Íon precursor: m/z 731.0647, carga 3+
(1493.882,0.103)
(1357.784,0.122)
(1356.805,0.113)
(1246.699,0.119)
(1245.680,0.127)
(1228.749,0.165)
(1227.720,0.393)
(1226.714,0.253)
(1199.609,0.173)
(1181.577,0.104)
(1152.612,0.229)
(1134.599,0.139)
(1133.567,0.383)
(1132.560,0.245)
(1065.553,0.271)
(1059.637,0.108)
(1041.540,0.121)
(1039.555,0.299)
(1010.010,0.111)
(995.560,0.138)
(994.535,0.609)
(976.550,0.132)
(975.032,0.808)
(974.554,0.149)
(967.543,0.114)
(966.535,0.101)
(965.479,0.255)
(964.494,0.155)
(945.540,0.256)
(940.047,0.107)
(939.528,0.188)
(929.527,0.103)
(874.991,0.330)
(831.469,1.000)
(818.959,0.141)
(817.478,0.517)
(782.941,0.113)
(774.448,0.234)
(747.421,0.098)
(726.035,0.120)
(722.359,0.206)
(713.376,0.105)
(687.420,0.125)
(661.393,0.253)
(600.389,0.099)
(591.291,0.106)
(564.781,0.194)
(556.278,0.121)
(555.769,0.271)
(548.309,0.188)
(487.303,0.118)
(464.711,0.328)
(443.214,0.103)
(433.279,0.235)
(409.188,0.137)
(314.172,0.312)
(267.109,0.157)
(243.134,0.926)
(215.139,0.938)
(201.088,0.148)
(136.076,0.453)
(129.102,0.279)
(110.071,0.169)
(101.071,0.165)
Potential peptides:
1. LEAELAAHEPAIQGVLDTGKK as its M+1 isotope (fairly confident)
Modifications: none; Formula: C96H160N26O32; Theoretical neutral mass: 2189.1692 Da; Matched intensity: 36%; Bonds covered: 10 of 20; From protein: Spectrin alpha chain, non-erythrocytic 1 (SPTAN1, Q13813); Neutral mass: 2190.172 Da (M+1 peak)
Marked peaks: 101.07 imm(Q), 110.07 imm(H), 129.10 y1-H2O, 215.14 a2, 243.13 b2, 314.17 b3, 433.28 y4, 443.21 b4, 548.31 y5, 661.39 y6, 817.48 y8, 945.54 y9, 1132.56 b11, 1133.57 b11+i, 1226.71 y12, 1227.72 y12+i
Further peaks fit a co-eluting peptide: KHEALM[Oxidation]SDLSAYGSSIQALR, charge 3, m/z 731.70; its peaks: 487.30 y4, 687.42 y6, 774.45 y7, 831.47 y8, 994.54 y9, 1152.61 y11

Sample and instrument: Source organism: Homo sapiens. The proteins underwent trypsin digestion. The data were collected using HCD fragmentation.